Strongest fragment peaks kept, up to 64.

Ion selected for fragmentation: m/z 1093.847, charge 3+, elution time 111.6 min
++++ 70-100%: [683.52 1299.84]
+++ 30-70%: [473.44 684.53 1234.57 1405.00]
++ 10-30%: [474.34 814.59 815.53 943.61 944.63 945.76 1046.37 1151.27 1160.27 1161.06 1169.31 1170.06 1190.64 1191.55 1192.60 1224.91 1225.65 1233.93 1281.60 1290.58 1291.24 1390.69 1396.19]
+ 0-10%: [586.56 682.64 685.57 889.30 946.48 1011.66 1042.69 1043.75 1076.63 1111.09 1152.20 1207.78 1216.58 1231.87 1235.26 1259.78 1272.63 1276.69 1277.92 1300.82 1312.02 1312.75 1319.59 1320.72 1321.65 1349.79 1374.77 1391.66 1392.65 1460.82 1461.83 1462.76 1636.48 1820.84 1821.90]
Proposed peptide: TREEEEDSTIEASDQVSDDTVEMPLPK[TMT6plex] (confident, 99%)
Calculated mass: 3278.5187 Da
Intensity explained: 45%
Protein match: Nucleoprotein TPR (TPR, P12270)
Location: 1831-1857
Precursor neutral mass: 3278.519 Da
Order not fixed by the main ion series: T1-D7, S8-I10, S13-V16, S17-D18, D19-T20, P26-K27
Ion assignments: y2+ 473.44, y3+ 586.56, y4+ 683.52, y5+ 814.59, y6+ 943.61, y7+ 1042.69, y11+ 1460.82, b7+ 889.30, b10+ 1190.64, b11+ 1319.59, b12+ 1390.69, b18++ 1011.66, b21++ 1169.31, b22++ 1233.93, b21-H2O++ 1160.27, y2+ 13C 474.34, y4+ 13C 684.53, y5+ 13C 815.53, b10+ 13C 1191.55, b11+ 13C 1320.72, b12+ 13C 1391.66

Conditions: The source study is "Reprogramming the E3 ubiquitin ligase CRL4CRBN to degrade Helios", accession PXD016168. Source organism: Homo sapiens. The sample: run type: fraction series; strain: Jurkat; material: cells; health: T-cell acute lymphoblastic leukemia cell line; time: 4 hours; tmt channels: vehicle (DMSO) x3, ALV1 1 µM, ALV2 1 µM; fraction: 21. Digestion of the proteins employed trypsin. Precursors were fragmented using CID; instrument: Orbitrap Fusion Lumos. Fragment m/z values are accurate only to about 0.5.